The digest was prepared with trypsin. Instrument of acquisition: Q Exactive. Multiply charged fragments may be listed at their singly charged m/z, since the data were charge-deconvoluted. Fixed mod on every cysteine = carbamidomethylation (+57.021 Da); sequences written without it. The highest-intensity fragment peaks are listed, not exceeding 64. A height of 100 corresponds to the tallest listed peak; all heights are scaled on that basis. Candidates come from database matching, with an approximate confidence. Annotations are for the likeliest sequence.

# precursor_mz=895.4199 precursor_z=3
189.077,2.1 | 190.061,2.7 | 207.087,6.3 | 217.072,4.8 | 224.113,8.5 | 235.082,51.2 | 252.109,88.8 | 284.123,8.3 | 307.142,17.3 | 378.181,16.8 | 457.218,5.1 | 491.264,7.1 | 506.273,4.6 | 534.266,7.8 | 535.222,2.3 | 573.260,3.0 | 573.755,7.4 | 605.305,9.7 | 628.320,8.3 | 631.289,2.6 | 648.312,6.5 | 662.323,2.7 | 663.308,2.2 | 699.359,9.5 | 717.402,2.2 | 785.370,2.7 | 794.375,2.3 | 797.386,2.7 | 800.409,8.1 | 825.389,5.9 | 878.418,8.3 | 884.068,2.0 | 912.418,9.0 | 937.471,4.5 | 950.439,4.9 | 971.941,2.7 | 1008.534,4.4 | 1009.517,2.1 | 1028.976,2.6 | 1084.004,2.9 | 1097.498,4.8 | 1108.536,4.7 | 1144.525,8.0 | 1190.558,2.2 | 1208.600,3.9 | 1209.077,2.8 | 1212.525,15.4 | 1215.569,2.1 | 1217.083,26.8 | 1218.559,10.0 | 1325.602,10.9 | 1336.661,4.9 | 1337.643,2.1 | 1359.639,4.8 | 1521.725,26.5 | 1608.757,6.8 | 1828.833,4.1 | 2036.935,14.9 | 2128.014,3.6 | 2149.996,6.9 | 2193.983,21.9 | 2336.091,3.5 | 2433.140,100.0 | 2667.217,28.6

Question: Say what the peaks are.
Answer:
307.14: y2 +CK
378.18: y3 +A
491.26: y4 +I
628.32: y5 +H
699.36: y6 +A
800.41: y7 +T
937.47: y8 +H
1097.50: y9 +C
1212.53: y10 +D
1325.60: y11 +L
663.31: y11++
1521.73: y13 +PV
1608.76: y14 +S
1828.83: y16 +GY
950.44: y17++ +A
2036.94: y18 +H
2150.00: y19 +I
2336.09: y21 +GE
2433.14: y22 +P
1217.08: y22++
252.11: b2 +NH
535.22: b5 +PGE
648.31: b6 +I
785.37: b7 +H
457.22: b9++ +AG
1359.64: b13
794.38: b15++ +LD
1028.98: b19++
2193.98: b20 +H
235.08: b2-NH3
631.29: b6-NH3
573.26: b11-H2O++
573.76: b11-NH3++
224.11: a2
284.12: internal PGE
534.27: internal PGEIH
605.31: internal PGEIHA

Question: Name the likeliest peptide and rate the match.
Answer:
1) NHPGEIHAGYSPVLDCHTAHIACK (0.99)

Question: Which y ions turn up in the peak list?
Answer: y2, y3, y4, y5, y6, y7, y8, y9, y10, y11, y13, y14, y16, y17, y18, y19, y21 and y22.

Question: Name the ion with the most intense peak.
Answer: Peak m/z 2433.140 -> y22: the last 22 residues (PGEIHAGYSPVLDCHTAHIACK), charge 1+.